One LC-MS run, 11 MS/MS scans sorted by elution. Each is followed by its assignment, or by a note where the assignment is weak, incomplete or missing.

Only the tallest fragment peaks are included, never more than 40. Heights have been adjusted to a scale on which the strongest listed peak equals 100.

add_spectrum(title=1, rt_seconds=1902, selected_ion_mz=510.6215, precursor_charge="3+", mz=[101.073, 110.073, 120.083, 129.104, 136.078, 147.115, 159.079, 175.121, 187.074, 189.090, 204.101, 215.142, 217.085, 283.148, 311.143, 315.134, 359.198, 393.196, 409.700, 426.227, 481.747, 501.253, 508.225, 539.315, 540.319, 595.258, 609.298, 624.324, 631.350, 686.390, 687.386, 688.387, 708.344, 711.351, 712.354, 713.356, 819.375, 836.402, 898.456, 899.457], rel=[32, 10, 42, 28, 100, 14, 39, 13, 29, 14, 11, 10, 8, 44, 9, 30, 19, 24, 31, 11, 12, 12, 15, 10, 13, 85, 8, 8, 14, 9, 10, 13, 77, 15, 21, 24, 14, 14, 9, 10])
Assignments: 147.115 y1+; 631.350 y6+; 159.079 b2+; 686.390 b7+; 898.456 y9-NH3+; 899.457 y9-NH3+ 13C
Rank 1: GTTK[Carbamidomethyl]AVANVNDAIAK
P(correct): 0.20
Could also be: [Carbamidomethyl]-GTTKAVANVNDAIAK (0.20); none of these (0.60)
Same sequence; the site is what is uncertain.
Observed mass: 1528.843 Da

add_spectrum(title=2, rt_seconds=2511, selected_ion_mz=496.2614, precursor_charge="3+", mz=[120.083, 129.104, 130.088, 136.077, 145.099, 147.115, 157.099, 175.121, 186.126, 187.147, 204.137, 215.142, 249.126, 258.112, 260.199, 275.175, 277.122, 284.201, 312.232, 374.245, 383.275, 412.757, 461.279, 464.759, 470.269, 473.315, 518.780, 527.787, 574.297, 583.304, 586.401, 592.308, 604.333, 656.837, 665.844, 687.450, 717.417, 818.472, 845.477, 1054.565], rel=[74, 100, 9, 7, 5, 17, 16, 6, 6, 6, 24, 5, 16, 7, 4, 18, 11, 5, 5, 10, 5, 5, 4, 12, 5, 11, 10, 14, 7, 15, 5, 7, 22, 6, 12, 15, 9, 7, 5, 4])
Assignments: 147.115 y1+; 204.137 y2+; 275.175 y3+; 374.245 y4+; 473.315 y5+; 586.401 y6+; 687.450 y7+; 412.757 y8++; 470.269 y9++; 1054.565 y10+; 527.787 y10++; 592.308 y11++; 665.844 y12++; 157.099 b2+; 130.088 y1-NH3+; 186.126 y2-H2O+; 518.780 y10-H2O++; 583.304 y11-H2O++; 656.837 y12-H2O++; 129.104 a2+; 187.147 int. TI-CO; 215.142 int. TI; 249.126 int. FE-CO; 277.122 int. FE; 312.232 int. IVV; 120.083 imm F
Rank 1: GVFEDN[Deamidated]HTIVVAGK
P(correct): 0.98
Could also be: none
Error: +10.8 ppm; Matched intensity: 80%; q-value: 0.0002; Observed mass: 1485.762 Da; Stretches of unproven order: G1-V2

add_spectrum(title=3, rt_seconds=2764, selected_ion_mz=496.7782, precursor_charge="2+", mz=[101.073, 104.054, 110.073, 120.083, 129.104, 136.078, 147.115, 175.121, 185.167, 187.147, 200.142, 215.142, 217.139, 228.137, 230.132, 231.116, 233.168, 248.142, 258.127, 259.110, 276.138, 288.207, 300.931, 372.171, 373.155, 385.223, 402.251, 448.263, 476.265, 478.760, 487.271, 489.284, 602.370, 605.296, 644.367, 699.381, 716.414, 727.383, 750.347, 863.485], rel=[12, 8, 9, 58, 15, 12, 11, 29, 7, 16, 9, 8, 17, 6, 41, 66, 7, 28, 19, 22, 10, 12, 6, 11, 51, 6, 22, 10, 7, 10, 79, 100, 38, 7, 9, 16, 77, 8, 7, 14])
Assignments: 175.121 y1+; 288.207 y2+; 402.251 y3+; 489.284 y4+; 602.370 y5+; 716.414 y6+; 863.485 y7+; 276.138 b2+; 385.223 y3-NH3+; 699.381 y6-NH3+; 258.127 b2-H2O+; 259.110 b2-NH3+; 372.171 b3-H2O+; 373.155 b3-NH3+; 101.073 a1+; 248.142 a2+; 487.271 prec-H2O++; 200.142 int. NL-CO; 228.137 int. NL; 120.083 imm F
Rank 1: QFNLSNLR isolated at M+1
P(correct): 0.99
Could also be: none
Matched intensity: 69%; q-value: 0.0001; Observed mass: 991.542 Da (M+1 peak); Stretches of unproven order: none

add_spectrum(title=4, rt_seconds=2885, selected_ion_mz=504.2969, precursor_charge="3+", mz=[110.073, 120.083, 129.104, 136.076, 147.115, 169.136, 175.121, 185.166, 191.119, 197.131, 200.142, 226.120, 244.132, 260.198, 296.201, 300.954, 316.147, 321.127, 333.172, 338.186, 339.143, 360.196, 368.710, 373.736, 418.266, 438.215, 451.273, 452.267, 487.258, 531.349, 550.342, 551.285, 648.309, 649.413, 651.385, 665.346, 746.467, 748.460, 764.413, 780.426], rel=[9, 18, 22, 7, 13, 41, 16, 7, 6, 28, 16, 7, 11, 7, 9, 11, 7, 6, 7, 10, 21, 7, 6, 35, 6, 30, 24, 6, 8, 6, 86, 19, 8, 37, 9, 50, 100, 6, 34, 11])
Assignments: 175.121 y1+; 338.186 y2+; 451.273 y3+; 550.342 y4+; 649.413 y5+; 746.467 y6+; 373.736 y6++; 339.143 b3+; 438.215 b4+; 665.346 b6+; 333.172 b6++; 764.413 b7+; 169.136 int. VP-CO; 197.131 int. VP; 296.201 int. VPV; 110.073 imm H; 136.076 imm Y
Rank 1: NSHVINVPVVIYR isolated at M+1
P(correct): 0.99
Could also be: none
Matched intensity: 71%; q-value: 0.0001; Observed mass: 1509.869 Da (M+1 peak); Stretches of unproven order: N1-H3, I5-N6

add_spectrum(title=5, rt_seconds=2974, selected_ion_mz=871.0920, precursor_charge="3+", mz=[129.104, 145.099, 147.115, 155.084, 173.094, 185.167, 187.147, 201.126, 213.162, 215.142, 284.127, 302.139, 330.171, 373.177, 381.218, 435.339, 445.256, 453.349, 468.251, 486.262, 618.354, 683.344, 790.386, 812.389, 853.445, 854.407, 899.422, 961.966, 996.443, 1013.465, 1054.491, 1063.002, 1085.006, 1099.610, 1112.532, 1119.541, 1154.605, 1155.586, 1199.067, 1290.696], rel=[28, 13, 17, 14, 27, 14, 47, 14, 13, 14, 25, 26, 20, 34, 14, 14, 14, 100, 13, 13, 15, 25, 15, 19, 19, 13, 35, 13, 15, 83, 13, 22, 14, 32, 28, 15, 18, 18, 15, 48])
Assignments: 147.115 y1+; 381.218 y3+; 683.344 y6+; 812.389 y7+; 899.422 y8+; 1013.465 y9+; 1112.532 y10+; 961.966 y17++; 1063.002 y19++; 1119.541 y20++; 173.094 b2+; 302.139 b3+; 373.177 b4+; 486.262 b5+; 129.104 y1-H2O+; 996.443 y9-NH3+; 1054.491 y19-NH3++; 155.084 b2-H2O+; 284.127 b3-H2O+; 468.251 b5-H2O+; 145.099 a2+; 185.167 int. LV-CO; 201.126 int. LS; 213.162 int. LV
Rank 1: ATEALSDGFKYDSLVNSESNTSFK isolated at M+1
P(correct): 0.99
Could also be: none
Matched intensity: 56%; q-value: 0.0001; Observed mass: 2610.254 Da (M+1 peak); Stretches of unproven order: A1-T2, S6-D7, G8-L14, S19-T21, S22-F23

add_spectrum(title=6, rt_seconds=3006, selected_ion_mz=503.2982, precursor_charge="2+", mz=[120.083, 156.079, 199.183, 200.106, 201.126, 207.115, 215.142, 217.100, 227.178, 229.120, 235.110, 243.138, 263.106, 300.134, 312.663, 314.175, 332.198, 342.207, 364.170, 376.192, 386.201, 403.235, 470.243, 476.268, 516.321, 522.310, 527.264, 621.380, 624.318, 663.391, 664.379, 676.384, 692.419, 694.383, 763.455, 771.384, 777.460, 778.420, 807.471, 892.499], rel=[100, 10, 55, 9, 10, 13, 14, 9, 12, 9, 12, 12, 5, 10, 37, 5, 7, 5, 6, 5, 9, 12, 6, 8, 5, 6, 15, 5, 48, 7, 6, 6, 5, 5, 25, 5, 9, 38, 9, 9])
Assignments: 332.198 y3+; 403.235 y4+; 516.321 y5+; 663.391 y6+; 778.420 y7+; 227.178 b2+; 342.207 b3+; 201.126 y2-NH3+; 199.183 a2+; 229.120 int. ID; 235.110 int. DF-CO; 263.106 int. DF; 376.192 int. IDF; 120.083 imm F
Rank 1: LIDFIANAK isolated at M+1
P(correct): 0.99
Could also be: none
Matched intensity: 48%; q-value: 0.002; Observed mass: 1004.582 Da (M+1 peak); Stretches of unproven order: N7-K9

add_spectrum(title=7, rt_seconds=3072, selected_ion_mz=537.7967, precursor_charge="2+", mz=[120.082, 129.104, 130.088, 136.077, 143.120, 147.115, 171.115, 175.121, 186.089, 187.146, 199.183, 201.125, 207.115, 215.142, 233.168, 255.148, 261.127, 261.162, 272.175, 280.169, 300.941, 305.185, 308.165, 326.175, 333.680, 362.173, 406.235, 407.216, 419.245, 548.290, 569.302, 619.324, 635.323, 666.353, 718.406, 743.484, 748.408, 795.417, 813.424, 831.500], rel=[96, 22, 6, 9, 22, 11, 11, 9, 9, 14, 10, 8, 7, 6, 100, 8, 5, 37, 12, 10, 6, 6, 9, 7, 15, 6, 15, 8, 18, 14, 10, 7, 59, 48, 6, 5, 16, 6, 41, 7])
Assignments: 147.115 y1+; 305.185 y3+; 406.235 y4+; 569.302 y5+; 666.353 y6+; 333.680 y6++; 813.424 y7+; 407.216 y7++; 261.162 b2+; 129.104 y1-H2O+; 130.088 y1-NH3+; 795.417 y7-H2O+; 233.168 a2+; 261.127 int. PY; 362.173 int. PYT; 120.082 imm F; 136.077 imm Y
Rank 1: FIFPYTASK isolated at M+1
P(correct): 0.99
Could also be: none
Matched intensity: 61%; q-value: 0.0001; Observed mass: 1073.579 Da (M+1 peak); Stretches of unproven order: F1-I2, A7-S8

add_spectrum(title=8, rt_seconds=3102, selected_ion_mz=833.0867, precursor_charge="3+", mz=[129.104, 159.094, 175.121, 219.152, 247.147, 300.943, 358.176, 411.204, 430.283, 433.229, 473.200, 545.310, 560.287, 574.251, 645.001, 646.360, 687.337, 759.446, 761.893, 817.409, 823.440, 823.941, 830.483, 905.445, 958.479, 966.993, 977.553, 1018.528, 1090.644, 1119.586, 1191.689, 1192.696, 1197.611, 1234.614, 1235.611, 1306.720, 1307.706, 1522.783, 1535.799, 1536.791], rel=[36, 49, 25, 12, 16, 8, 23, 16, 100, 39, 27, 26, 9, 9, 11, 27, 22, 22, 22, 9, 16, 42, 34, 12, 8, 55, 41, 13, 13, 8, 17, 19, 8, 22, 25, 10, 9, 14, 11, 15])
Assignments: 175.121 y1+; 560.287 y5+; 1197.611 y12+; 1522.783 y15+; 761.893 y15++; 966.993 y19++; 247.147 b2+; 433.229 b3+; 817.409 y16-NH3++; 958.479 y19-NH3++; 219.152 a2+; 411.204 int. PNAQ; 159.094 imm W
Rank 1: VFWMPNAQPIDGTHASAISPSNR isolated at M+1
P(correct): 0.90
Could also be: none
Matched intensity: 31%; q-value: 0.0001; Observed mass: 2496.238 Da (M+1 peak); Stretches of unproven order: V1-F2, P5-Q8, P9-D11, G12-I18, S19-N22

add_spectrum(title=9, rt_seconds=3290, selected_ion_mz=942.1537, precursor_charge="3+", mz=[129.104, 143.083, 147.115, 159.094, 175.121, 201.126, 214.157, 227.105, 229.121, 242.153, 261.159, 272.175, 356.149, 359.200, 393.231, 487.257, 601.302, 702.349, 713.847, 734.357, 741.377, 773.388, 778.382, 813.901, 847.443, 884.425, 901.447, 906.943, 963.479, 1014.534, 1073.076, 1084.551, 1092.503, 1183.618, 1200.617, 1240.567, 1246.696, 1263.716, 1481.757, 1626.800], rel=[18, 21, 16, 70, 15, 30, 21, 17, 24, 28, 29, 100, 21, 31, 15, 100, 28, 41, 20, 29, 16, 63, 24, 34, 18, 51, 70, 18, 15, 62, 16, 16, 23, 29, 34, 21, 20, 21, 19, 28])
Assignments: 147.115 y1+; 1092.503 y10+; 242.153 b2+; 1263.716 b11+; 129.104 y1-H2O+; 1246.696 b11-NH3+; 214.157 a2+
Rank 1: QLLQDLGREPLPEEIGAEM[Oxidation]DLTPDK isolated at M+1
P(correct): 0.50
Could also be: none of these (0.50)
Observed mass: 2823.439 Da (M+1 peak)

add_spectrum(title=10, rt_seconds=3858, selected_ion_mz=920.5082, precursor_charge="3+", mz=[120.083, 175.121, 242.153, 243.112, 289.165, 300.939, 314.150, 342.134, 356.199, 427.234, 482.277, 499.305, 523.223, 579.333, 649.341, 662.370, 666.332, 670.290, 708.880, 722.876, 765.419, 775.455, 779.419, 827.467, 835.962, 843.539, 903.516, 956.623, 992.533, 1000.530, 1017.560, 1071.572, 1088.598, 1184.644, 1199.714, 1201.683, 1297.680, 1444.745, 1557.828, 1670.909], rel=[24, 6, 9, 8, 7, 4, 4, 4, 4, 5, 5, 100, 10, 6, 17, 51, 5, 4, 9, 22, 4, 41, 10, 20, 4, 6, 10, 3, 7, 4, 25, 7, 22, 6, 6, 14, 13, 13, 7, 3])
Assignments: 175.121 y1+; 289.165 y2+; 499.305 y4+; 662.370 y5+; 903.516 y7+; 1017.560 y8+; 1088.598 y9+; 1201.683 y10+; 242.153 b2+; 579.333 b5+; 775.455 b7+; 1297.680 b11+; 649.341 b11++; 1444.745 b12+; 722.876 b12++; 1557.828 b13+; 779.419 b13++; 1670.909 b14+; 835.962 b14++; 992.533 b17++; 482.277 y4-NH3+; 1000.530 y8-NH3+; 1071.572 y9-NH3+; 243.112 int. NQ; 314.150 int. ANQ; 356.199 int. NQL; 427.234 int. LANQ; 523.223 int. PYFD; 120.083 imm F
Rank 1: IQLSHPVPYFDFILANQLYPINR isolated at M+1
P(correct): 0.99
Could also be: none
Matched intensity: 87%; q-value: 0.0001; Observed mass: 2758.503 Da (M+1 peak); Stretches of unproven order: I1-Q2, L3-H5, P6-V7, P8-D11, P20-I21

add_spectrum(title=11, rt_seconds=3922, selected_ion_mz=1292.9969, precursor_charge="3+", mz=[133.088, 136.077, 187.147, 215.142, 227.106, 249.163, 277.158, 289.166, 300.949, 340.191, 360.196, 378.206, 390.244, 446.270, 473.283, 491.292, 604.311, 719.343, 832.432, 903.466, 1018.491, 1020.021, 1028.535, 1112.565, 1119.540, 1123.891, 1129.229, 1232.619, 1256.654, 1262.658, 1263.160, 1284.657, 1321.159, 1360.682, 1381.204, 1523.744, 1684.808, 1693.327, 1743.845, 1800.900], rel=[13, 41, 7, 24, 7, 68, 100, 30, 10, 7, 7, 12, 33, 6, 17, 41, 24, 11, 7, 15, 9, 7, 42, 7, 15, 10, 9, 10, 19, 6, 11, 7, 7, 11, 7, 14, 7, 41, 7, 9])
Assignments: nothing assigned
Rank 1: none found
Observed mass: 3875.969 Da

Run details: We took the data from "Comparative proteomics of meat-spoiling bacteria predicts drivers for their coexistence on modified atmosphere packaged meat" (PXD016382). Recorded for this sample: material: bacterial cells; medium: meat simulation medium; time: exponential growth phase. Digestion of the proteins employed trypsin. Instrument and fragmentation method: Q Exactive HF-X, HCD.